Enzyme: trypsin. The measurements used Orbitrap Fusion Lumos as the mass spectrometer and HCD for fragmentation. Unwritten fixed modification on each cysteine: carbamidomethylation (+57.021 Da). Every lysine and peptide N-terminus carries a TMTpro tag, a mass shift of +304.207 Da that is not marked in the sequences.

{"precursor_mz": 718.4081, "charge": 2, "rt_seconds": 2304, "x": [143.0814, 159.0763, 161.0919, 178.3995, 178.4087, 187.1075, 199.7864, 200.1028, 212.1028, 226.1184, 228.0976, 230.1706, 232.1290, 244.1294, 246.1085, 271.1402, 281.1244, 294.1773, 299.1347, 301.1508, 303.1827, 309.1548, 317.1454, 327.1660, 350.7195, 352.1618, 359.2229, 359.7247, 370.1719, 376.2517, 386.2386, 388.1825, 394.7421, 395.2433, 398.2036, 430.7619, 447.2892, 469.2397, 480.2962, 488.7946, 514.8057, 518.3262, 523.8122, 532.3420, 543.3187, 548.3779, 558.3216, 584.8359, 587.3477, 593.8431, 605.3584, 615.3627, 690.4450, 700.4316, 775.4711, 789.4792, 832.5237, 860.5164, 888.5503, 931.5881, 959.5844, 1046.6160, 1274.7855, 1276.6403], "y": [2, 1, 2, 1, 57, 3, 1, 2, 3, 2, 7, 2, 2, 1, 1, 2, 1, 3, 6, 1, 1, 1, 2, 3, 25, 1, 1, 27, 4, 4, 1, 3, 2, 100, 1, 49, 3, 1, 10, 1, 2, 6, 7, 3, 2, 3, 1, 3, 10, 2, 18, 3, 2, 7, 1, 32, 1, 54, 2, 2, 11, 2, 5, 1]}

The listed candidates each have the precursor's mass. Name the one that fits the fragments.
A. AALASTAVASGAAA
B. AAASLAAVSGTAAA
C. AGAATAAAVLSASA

Candidate B. The number of matched b and y ions is 4 for A, 10 for B and 1 for C.

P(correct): 99%
Ion assignments: 143.08: y2-H2O | 161.09: y2 | 226.12: internal-VSG-H2O | 228.10: internal-SGT-H2O | 232.13: y3 | 244.13: internal-VSG | 246.11: internal-SGT | 301.15: internal-GTAA | 317.15: internal-SGTA | 376.25: b1 | 447.29: b2 | 518.33: b3 | 587.35: b4-H2O | 605.36: b4 | 700.43: b5-H2O | 789.48: b6 | 832.52: a7 | 860.52: b7 | 931.59: a8 | 959.58: b8 | 1046.62: b9